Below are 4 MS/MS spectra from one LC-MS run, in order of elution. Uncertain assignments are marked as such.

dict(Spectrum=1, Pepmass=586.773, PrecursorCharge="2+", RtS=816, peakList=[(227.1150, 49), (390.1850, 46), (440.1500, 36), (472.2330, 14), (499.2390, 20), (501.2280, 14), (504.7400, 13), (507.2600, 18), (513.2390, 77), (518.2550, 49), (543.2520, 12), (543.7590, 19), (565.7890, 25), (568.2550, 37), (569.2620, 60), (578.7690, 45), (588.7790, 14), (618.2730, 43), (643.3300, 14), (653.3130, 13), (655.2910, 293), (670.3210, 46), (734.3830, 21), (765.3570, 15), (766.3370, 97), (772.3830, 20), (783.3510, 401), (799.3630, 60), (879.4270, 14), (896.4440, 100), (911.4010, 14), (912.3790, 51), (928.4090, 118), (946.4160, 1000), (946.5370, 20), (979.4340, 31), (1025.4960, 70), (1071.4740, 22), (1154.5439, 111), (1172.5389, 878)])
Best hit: no reliable match

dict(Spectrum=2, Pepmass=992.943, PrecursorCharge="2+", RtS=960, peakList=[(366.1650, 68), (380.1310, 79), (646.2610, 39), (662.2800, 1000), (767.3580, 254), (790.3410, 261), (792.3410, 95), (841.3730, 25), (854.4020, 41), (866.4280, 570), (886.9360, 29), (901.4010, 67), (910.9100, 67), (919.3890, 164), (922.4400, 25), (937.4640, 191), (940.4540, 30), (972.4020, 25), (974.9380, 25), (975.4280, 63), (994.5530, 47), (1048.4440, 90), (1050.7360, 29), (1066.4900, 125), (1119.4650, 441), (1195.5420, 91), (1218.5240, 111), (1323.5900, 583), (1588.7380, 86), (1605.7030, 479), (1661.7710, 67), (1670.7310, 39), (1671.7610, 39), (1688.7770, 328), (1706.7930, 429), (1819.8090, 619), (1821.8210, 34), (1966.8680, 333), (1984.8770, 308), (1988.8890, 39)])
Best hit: PPTEDQVVAEEQPNATME 0.90
PTMs: none
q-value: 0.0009
Order not fixed by the main ion series: P1-V7, P13-T16, M17-E18
Ion assignments:
y6 662.2800
b17-H2O 1819.8090
b12 1323.5900
b8 866.4280
y10 1119.4650
b16 1706.7930
b16-H2O 1688.7770
prec 1984.8770
y7 790.3410
b7 767.3580
b9 937.4640
y8 919.3890
b10 1066.4900
y11 1218.5240
b11 1195.5420
y9 1048.4440
b15-NH3 1588.7380

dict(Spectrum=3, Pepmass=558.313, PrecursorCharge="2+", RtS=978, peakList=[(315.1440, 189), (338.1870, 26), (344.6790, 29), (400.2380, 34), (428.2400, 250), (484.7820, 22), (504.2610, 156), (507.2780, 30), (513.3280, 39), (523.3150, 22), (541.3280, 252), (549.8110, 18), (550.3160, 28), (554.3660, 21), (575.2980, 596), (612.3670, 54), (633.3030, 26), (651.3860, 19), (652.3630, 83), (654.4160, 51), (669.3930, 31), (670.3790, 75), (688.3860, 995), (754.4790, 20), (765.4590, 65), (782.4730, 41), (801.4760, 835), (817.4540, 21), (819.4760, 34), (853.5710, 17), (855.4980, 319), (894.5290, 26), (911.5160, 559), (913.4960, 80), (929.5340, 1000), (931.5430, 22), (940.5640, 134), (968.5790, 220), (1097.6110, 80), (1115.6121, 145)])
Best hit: SVQILAKDLE 0.98
PTMs: none
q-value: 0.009
Order not fixed by the main ion series: S1-V2, K7-D8
Ion assignments:
y8 929.5340
y6 688.3860
y7 801.4760
y5 575.2980
y8-H2O 911.5160
b8 855.4980
b5 541.3280
b9 968.5790
y4 504.2610
y6-H2O 670.3790
b6 612.3670
b5-H2O 523.3150
prec-NH3²⁺ 549.8110

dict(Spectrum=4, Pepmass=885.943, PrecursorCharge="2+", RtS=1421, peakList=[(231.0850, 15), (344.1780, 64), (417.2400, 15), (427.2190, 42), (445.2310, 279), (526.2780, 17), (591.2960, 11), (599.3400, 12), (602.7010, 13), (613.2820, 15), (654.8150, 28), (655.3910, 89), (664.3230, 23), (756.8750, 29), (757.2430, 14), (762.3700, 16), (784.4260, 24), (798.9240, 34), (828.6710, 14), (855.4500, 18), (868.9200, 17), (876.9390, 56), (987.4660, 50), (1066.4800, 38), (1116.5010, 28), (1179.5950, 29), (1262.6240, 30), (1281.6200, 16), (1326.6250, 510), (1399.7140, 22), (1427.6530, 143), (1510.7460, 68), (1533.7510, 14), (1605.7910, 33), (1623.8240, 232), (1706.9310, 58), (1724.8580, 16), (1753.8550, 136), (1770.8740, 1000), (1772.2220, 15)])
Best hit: no confident match

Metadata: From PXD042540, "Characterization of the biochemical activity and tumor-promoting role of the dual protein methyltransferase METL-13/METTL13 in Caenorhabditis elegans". Taxon: Caenorhabditis elegans. The protease here was Glu-C.